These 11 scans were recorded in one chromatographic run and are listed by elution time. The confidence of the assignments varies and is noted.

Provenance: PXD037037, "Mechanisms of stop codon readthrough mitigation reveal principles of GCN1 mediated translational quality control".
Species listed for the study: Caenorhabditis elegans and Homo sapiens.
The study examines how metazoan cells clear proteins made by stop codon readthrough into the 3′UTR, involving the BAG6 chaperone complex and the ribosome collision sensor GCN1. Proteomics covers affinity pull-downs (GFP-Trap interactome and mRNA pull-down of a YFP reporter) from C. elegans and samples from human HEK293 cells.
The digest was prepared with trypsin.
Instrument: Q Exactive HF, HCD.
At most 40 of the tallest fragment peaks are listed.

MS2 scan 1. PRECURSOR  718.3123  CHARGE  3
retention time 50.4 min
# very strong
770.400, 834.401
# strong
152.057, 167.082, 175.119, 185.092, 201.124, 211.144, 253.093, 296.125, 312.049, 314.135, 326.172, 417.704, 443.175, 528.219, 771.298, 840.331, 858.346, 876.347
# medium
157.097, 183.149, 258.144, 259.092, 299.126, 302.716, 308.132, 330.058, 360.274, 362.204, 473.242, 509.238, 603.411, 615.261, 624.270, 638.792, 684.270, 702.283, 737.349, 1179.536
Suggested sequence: HDFQSSSSPSEEPLDM[Oxidation]SQK as its M+1 isotope
Match probability: 99%
Share of listed intensity explained: 71%
Backbone bonds with an ion: 10 of 18
Source protein: Protein Phosphatase Four Regulatory subunit (ppfr-2, P91198)
Protein positions: 254-272
Measured neutral mass: 2151.915 Da (M+1 peak)
Order not fixed by the main ion series: H1-D2, F3-Q4, P9-E12, S17-K19
Labelled peaks: y3 at 362.204, y4 at 509.238, y5 at 624.270, y6 at 737.349, y7 at 834.401, y7++ at 417.704, y11++ at 638.792, b2 at 253.093, b4 at 528.219, b5++ at 308.132, b6 at 702.283, b8 at 876.347, y2-NH3 at 258.144, y7-CH4SO at 770.400, b5-H2O++ at 299.126, b6-H2O at 684.270, b7-H2O at 771.298, SP-CO internal at 157.097, SP-H2O internal at 167.082, PL-CO internal at 183.149, SP internal at 185.092, PL internal at 211.144, EE internal at 259.092, PSE-H2O internal at 296.125, PSE internal at 314.135, PLD internal at 326.172, PSEE internal at 443.175

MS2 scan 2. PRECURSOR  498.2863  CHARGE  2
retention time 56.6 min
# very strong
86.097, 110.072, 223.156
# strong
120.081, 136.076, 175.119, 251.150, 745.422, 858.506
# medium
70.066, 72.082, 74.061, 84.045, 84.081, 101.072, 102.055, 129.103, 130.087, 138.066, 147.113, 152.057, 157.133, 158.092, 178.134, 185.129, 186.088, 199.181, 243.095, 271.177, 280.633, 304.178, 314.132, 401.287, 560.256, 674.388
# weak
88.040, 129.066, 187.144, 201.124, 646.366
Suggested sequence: HLATGDLLR
Match probability: 99%
Share of listed intensity explained: 64%
Backbone bonds with an ion: 5 of 8
Source protein: Adenylate kinase (let-754, P34346)
Protein positions: 54-62
Measured neutral mass: 994.558 Da
Cleavage: one end was not made by the enzyme
Order not fixed by the main ion series: T4-D6
Labelled peaks: y1 at 175.119, y3 at 401.287, y6 at 674.388, y7 at 745.422, y8 at 858.506, b2 at 251.150, y1-NH3 at 158.092, y2-NH3 at 271.177, b3-H2O at 304.178, a2 at 223.156, LA-CO internal at 157.133, LA internal at 185.129, immonium T at 74.061, immonium L/I at 86.097, immonium D at 88.040, immonium H at 110.072

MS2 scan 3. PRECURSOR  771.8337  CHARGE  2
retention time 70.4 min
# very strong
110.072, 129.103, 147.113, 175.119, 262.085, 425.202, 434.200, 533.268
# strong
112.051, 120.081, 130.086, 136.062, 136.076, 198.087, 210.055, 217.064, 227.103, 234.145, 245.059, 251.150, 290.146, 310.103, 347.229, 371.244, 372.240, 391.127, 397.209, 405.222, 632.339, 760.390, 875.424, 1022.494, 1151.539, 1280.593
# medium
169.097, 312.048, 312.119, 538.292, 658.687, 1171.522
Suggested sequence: M[Oxidation]NEEFDQVVGSDR as its M+1 isotope
Match probability: 99%
Share of listed intensity explained: 46%
Backbone bonds with an ion: 10 of 12
Measured neutral mass: 1541.653 Da (M+1 peak)
Order not fixed by the main ion series: M1-N2, G10-S11
Labelled peaks: y1 at 175.119, y2 at 290.146, y4 at 434.200, y5 at 533.268, y6 at 632.339, y7 at 760.390, y8 at 875.424, y9 at 1022.494, y10 at 1151.539, y11 at 1280.593, b2 at 262.085, b3 at 391.127, b2-CH4SO at 198.087, b2-NH3 at 245.059, immonium F at 120.081

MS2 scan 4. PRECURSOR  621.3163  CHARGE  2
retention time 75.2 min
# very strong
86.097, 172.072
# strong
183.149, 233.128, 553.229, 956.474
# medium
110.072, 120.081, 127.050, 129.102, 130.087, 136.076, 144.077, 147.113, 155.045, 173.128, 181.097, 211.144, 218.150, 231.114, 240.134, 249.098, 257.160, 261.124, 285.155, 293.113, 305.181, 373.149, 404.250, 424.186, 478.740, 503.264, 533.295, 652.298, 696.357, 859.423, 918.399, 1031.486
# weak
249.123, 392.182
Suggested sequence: GNIPYYEVSAK as its M+1 isotope
Match probability: 90%
Share of listed intensity explained: 85%
Backbone bonds with an ion: 9 of 10
Measured neutral mass: 1240.618 Da (M+1 peak)
Order not fixed by the main ion series: G1-N2
Labelled peaks: y1 at 147.113, y2 at 218.150, y3 at 305.181, y4 at 404.250, y5 at 533.295, y6 at 696.357, y7 at 859.423, y8 at 956.474, y8++ at 478.740, b2 at 172.072, b3 at 285.155, y1-H2O at 129.102, y1-NH3 at 130.087, b2-NH3 at 155.045, a2 at 144.077, a3 at 257.160, IP-CO internal at 183.149, IP internal at 211.144, PY-CO internal at 233.128, PY internal at 261.124, YE internal at 293.113, YEV internal at 392.182, PYY internal at 424.186, PYYE internal at 553.229, PYYEV internal at 652.298, immonium L/I at 86.097, immonium Y at 136.076

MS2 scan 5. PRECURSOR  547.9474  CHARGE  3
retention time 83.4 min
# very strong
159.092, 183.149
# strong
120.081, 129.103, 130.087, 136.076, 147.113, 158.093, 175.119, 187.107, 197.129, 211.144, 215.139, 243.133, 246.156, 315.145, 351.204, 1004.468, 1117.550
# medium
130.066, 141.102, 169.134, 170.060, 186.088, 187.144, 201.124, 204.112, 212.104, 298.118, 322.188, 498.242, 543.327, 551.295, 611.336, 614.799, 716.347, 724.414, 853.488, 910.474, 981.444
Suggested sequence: PIWQIAEEREENK
Match probability: 80%
Measured neutral mass: 1640.820 Da
Labelled peaks: y1 at 147.113, y8 at 1004.468, y9 at 1117.550, y11++ at 716.347, b2 at 211.144, y1-H2O at 129.103, y1-NH3 at 130.087, y10-NH3++ at 614.799, a2 at 183.149, immonium W at 159.092

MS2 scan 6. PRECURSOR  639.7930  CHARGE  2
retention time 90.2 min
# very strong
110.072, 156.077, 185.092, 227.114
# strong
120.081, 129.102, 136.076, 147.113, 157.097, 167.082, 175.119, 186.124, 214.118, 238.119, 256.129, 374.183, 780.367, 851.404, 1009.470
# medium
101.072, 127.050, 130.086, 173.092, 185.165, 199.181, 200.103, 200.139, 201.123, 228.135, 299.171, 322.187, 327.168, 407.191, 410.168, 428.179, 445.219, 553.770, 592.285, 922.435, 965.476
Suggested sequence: GDPSAASTFAFAH
Match probability: 99%
Share of listed intensity explained: 67%
Backbone bonds with an ion: 10 of 12
Source protein: FIS1-related protein fis-2 (fis-2, Q6AHP8)
Protein positions: 30-42
Measured neutral mass: 1277.571 Da
Cleavage: one end was not made by the enzyme
Order not fixed by the main ion series: G1-D2, S7-T8
Labelled peaks: y1 at 156.077, y2 at 227.114, y3 at 374.183, y4 at 445.219, y5 at 592.285, y7 at 780.367, y8 at 851.404, y9 at 922.435, y10 at 1009.470, y11++ at 553.770, b5 at 428.179, b5-H2O at 410.168, PS-CO internal at 157.097, PS-H2O internal at 167.082, PS internal at 185.092, PSA-H2O internal at 238.119, PSA internal at 256.129, PSAA internal at 327.168, ASTF internal at 407.191, immonium H at 110.072, immonium F at 120.081

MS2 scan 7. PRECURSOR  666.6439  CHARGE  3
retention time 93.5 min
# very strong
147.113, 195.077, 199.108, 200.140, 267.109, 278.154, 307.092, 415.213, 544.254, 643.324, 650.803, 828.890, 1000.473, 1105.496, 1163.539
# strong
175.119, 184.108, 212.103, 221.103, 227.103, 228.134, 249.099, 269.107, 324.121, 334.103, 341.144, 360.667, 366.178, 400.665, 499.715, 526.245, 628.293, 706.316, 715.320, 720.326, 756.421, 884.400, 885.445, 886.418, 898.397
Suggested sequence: NPENIEHYDELVEHMK as its M+1 isotope
Match probability: 99%
Share of listed intensity explained: 77%
Backbone bonds with an ion: 13 of 15
Source protein: Alpha-1,3/1,6-mannosyltransferase ALG2 (algn-2, Q19265)
Protein positions: 258-273
Measured neutral mass: 1996.910 Da (M+1 peak)
Order not fixed by the main ion series: N4-I5, E10-L11
Labelled peaks: y1 at 147.113, y2 at 278.154, y3 at 415.213, y4 at 544.254, y5 at 643.324, y7 at 885.445, y8 at 1000.473, y9 at 1163.539, y10++ at 650.803, y11++ at 715.320, y13++ at 828.890, y15+++ at 628.293, b2 at 212.103, b3 at 341.144, y4-H2O at 526.245, y11-H2O++ at 706.316, y14-H2O++ at 884.400, b2-NH3 at 195.077, b3-NH3 at 324.121, a2 at 184.108, PE-CO internal at 199.108, NI-CO internal at 200.140, PE internal at 227.103, NI internal at 228.134, EH-H2O internal at 249.099, EH internal at 267.109, HM internal at 269.107, VEH internal at 366.178

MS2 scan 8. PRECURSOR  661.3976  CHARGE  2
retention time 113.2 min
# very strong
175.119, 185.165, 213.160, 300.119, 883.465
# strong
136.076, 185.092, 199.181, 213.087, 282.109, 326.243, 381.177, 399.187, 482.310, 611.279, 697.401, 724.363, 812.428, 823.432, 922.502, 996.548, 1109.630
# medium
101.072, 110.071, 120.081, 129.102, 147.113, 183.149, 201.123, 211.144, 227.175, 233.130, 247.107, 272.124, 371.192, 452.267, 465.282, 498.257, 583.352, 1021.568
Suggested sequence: LVIIAN[Deamidated]NTPPLR
Match probability: 95%
Share of listed intensity explained: 49%
Backbone bonds with an ion: 8 of 11
Source protein: Large ribosomal subunit protein eL30 (rpl-30, Q9XWS4)
Protein positions: 47-58
Measured neutral mass: 1320.781 Da
Order not fixed by the main ion series: L1-V2, P9-L11
Labelled peaks: y1 at 175.119, y4 at 482.310, y5 at 583.352, y6 at 697.401, y7 at 812.428, y8 at 883.465, y9 at 996.548, y10 at 1109.630, b2 at 213.160, b3 at 326.243, y4-NH3 at 465.282, a2 at 185.165, PL-CO internal at 183.149, II-CO internal at 199.181, PL internal at 211.144, II internal at 227.175

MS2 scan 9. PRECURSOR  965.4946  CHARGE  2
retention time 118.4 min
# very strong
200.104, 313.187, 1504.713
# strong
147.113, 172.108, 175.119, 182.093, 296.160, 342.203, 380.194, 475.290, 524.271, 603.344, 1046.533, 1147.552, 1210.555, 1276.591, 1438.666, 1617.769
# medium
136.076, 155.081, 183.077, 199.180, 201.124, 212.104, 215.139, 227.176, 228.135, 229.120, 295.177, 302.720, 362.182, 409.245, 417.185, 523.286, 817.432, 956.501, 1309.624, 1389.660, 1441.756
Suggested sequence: QALIDLETNDDVQSQLK
Match probability: 99%
Share of listed intensity explained: 78%
Backbone bonds with an ion: 10 of 16
Source protein: Small ribosomal subunit protein eS7 (rps-7, Q23312)
Protein positions: 25-41
Measured neutral mass: 1928.975 Da
Cleavage: one end was not made by the enzyme
Order not fixed by the main ion series: Q1-A2, T8-D10, D11-V12, S14-L16
Labelled peaks: y1 at 147.113, y4 at 475.290, y5 at 603.344, y7 at 817.432, y10 at 1147.552, y11 at 1276.591, y12 at 1389.660, y13 at 1504.713, y14 at 1617.769, b2 at 200.104, b3 at 313.187, b2-H2O at 182.093, b2-NH3 at 183.077, b3-H2O at 295.177, b3-NH3 at 296.160, b4-NH3 at 409.245, b5-H2O at 523.286, b5-NH3 at 524.271, b11-H2O at 1210.555, b12-H2O at 1309.624, b13-NH3 at 1438.666, a2 at 172.108, prec-H2O++ at 956.501, LI-CO internal at 199.180, ID-CO internal at 201.124, LI internal at 227.176, VQ internal at 228.135, ID internal at 229.120, LID internal at 342.203

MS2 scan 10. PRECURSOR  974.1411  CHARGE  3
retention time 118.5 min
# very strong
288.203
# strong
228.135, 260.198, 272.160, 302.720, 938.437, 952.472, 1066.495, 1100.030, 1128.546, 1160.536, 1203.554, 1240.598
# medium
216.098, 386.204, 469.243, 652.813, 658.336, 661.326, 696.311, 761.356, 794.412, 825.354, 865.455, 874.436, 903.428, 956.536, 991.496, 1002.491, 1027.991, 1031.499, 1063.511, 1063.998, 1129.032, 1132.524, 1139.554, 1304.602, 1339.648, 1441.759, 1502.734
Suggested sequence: SALNTIGHASQTTGYITHQIEC[Carbamidomethyl]EM[Oxidation]LK as its M+1 isotope
Match probability: 99%
Share of listed intensity explained: 70%
Backbone bonds with an ion: 15 of 25
Source protein: Putative steroid dehydrogenase 1 (stdh-1, Q17703)
Protein positions: 258-283
Measured neutral mass: 2919.401 Da (M+1 peak)
Order not fixed by the main ion series: S1-L3, T5-I6, G7-H8, Q11-G14, C22-M24, L25-K26
Labelled peaks: y2 at 260.198, y5 at 696.311, y6 at 825.354, y7 at 938.437, y8 at 1066.495, y9 at 1203.554, y10 at 1304.602, y10++ at 652.813, y17++ at 1027.991, y18++ at 1063.511, y20++ at 1160.536, b3 at 272.160, b4 at 386.204, b8 at 794.412, b9 at 865.455, b10 at 952.472, b14 at 1339.648, b15 at 1502.734, b19++ at 991.496, y6-CH4SO at 761.356, y7-CH4SO at 874.436, y8-CH4SO at 1002.491, y9-CH4SO at 1139.554, y10-CH4SO at 1240.598, y18-CH4SO++ at 1031.499, y20-CH4SO++ at 1128.546, b5-H2O at 469.243, b14-H2O++ at 661.326, NT internal at 216.098, LN internal at 228.135

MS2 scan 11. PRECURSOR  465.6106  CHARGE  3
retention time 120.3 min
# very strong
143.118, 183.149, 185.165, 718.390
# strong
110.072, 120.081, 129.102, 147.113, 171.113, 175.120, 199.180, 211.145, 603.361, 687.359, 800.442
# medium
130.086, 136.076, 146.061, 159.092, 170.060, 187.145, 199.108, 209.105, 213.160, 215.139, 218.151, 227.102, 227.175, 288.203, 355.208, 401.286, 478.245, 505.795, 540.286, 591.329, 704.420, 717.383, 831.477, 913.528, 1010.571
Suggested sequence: GLITPIIFNAHAK
Match probability: 99%
Share of listed intensity explained: 43%
Backbone bonds with an ion: 9 of 12
Source protein: Dihydrolipoyllysine-residue acetyltransferase component of pyruvate dehydrogenase complex, mitochondrial (dlat-1, Q19749)
Protein positions: 380-392
Measured neutral mass: 1393.810 Da
Cleavage: one end was not made by the enzyme
Order not fixed by the main ion series: G1-L2, I3-T4, N9-A10
Labelled peaks: y1 at 147.113, y2 at 218.151, y3 at 355.208, y5 at 540.286, y6 at 687.359, y7 at 800.442, y8 at 913.528, y9 at 1010.571, y9++ at 505.795, b2 at 171.113, y1-H2O at 129.102, y1-NH3 at 130.086, a2 at 143.118, immonium H at 110.072, immonium F at 120.081